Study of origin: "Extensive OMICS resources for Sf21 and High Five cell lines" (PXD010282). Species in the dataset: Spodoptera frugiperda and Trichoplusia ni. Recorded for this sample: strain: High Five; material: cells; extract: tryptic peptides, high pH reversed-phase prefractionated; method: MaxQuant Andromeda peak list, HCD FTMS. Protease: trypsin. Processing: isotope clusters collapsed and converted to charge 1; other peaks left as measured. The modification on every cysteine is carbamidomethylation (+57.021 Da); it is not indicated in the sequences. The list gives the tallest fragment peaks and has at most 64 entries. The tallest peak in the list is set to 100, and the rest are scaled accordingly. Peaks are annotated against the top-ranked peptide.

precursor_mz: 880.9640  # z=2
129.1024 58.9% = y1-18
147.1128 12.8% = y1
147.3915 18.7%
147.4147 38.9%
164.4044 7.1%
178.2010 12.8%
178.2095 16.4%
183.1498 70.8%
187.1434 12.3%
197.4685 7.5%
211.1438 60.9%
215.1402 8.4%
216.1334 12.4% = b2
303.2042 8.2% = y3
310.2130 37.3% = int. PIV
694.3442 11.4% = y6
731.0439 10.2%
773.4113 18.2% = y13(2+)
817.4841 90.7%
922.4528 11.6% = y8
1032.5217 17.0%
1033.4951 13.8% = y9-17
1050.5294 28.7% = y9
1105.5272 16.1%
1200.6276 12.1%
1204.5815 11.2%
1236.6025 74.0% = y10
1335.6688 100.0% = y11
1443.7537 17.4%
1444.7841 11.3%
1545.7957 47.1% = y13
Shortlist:
1) SKPIVWQEVFDEGVK: confident
Error: -0.6 ppm; Share of listed intensity explained: 50%; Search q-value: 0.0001; Organism: Trichoplusia ni; Observed mass: 1759.913 Da; Residues the ladder does not order: S1-K2, P3-I4, E8-V9, F10-E12, G13-V14